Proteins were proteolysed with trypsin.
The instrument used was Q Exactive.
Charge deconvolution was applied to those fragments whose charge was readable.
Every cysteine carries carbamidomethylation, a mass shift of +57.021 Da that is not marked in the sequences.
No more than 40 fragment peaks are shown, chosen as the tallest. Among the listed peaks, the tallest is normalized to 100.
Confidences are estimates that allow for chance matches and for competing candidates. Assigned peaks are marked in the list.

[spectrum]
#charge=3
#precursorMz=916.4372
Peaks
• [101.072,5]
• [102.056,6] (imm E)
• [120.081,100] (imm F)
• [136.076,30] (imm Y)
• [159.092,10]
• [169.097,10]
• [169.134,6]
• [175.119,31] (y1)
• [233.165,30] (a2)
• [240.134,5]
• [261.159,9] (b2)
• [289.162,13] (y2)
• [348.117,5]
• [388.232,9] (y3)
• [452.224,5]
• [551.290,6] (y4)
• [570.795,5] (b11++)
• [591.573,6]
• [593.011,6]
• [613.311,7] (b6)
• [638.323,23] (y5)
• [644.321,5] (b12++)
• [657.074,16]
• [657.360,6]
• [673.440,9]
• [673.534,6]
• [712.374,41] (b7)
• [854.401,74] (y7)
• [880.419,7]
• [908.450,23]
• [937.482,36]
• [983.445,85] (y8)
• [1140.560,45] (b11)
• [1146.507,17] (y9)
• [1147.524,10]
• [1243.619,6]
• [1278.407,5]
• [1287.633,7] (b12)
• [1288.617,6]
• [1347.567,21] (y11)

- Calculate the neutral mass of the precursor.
  Take the m/z, subtract 1.00728, multiply what remains by 3, and you get 2746.290 Da.

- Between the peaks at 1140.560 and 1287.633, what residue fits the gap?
  Spacing 147.073 -> phenylalanine (F), residue mass 147.068.

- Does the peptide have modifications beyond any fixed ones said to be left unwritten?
  None.

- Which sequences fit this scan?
  FLSAGHVPTTEFLSNYESESYVNR
Chance of being right: 99%

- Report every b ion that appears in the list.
  b2, b6, b7, b11 and b12.

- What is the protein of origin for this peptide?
  Acetyl-CoA carboxylase, putative (Tb08.10K10.720, Q57YR7), residues 565 to 588.

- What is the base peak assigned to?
  The ion imm F accounts for m/z 120.081: the immonium ion of phenylalanine.

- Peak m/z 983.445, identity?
  The peak at m/z 983.445 is assigned to y8, which represents the last 8 residues (ESESYVNR), charge 1+.